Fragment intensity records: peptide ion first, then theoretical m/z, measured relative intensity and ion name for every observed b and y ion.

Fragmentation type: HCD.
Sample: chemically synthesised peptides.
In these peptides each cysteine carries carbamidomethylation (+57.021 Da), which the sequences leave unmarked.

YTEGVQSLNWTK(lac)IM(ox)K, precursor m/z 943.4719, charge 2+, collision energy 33
147.113 43 y1+
265.118 66 b2+
294.148 100 y2+
407.232 43 y3+
451.182 61 b4+
550.251 22 b5+
607.348 48 y4+
708.396 64 y5+
894.475 44 y6+
1008.518 79 y7+
1121.602 31 y8+
1208.634 72 y9+
1336.693 52 y10+
1492.783 21 y12+

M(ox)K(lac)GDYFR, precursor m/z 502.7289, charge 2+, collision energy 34
175.119 24 y1+
322.187 16 y2+
348.159 5 b2+
405.180 1 b3+
429.211 4 y6++
485.251 34 y3+
520.207 2 b4+
600.278 22 y4+
657.299 100 y5+
857.415 17 y6+

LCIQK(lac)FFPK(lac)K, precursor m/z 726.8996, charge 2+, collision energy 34
147.113 14 y1+
347.229 13 y2+
387.206 3 b3+
444.282 100 y3+
515.265 2 b4+
591.350 24 y4+
738.419 13 y5+
938.535 20 y6+
1066.593 17 y7+
1106.570 14 b8+
1179.677 21 y8+

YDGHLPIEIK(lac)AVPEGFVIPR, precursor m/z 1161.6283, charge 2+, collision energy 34
175.119 9 y1+
272.172 11 y2+
336.119 1 b3+
385.256 4 y3+
473.178 71 b4+
484.324 1 y4+
586.262 51 b5+
683.315 4 b6+
688.414 16 y6+
796.399 3 b7+
914.509 40 y8+
925.441 7 b8+
1013.578 10 y9+
1038.526 4 b9+
1084.615 20 y10+
1238.642 3 b10+
1284.731 21 y11+
1309.679 3 b11+
1397.815 16 y12+
1408.747 4 b12+
1526.858 12 y13+
1639.942 2 y14+
1736.995 100 y15+
1850.079 9 y16+